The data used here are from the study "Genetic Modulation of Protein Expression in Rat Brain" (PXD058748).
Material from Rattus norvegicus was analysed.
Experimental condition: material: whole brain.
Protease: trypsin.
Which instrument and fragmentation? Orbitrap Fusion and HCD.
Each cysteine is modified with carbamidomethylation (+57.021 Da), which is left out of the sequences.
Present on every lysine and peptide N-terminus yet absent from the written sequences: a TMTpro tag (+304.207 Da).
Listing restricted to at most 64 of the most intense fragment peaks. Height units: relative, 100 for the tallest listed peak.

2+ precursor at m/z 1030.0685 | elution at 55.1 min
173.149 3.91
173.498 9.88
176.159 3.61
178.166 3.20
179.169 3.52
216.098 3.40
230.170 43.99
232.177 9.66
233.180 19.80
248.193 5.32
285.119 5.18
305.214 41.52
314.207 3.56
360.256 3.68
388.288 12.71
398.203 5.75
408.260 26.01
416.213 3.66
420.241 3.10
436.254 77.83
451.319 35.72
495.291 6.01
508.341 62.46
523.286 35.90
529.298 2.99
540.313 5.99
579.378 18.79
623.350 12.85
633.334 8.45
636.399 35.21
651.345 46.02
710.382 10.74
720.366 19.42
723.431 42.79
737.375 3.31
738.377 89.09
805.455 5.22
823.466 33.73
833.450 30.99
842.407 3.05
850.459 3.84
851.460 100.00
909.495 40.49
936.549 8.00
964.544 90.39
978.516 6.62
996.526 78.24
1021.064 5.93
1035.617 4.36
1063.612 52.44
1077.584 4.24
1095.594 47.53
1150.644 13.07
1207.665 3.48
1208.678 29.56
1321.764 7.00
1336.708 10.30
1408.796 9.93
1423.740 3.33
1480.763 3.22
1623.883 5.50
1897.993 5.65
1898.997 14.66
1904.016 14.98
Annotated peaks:
y1	451.319
y2	508.341
y3	579.378
y4	636.399
y5	723.431
y7	909.495
y8	996.526
y9	1095.594
y10	1208.678
y11	1321.764
y12	1408.796
y14	1623.883
b1	436.254
b2	523.286
b3	651.345
b4	738.377
b5	851.460
b6	964.544
b7	1063.612
b8	1150.644
b9	1207.665
b10	1336.708
b11	1423.740
b12	1480.763
y8-H2O	978.516
y9-H2O	1077.584
b3-H2O	633.334
b4-H2O	720.366
b5-H2O	833.450
a1	408.260
a2	495.291
a3	623.350
a4	710.382
a5	823.466
a6	936.549
a7	1035.617
precursor-H2O^2+	1021.064
internal SQ	216.098
internal SII	314.207
internal SQSI	416.213
intact tag	305.214
Possible identities:
1. MSQSIIVSGESGAGK | 99%
Formula: C75[13C]14H153N19[15N]4O29S
Calculated mass: 2058.1276 Da
Intensity explained: 86%
Cleavages seen: 14 of 14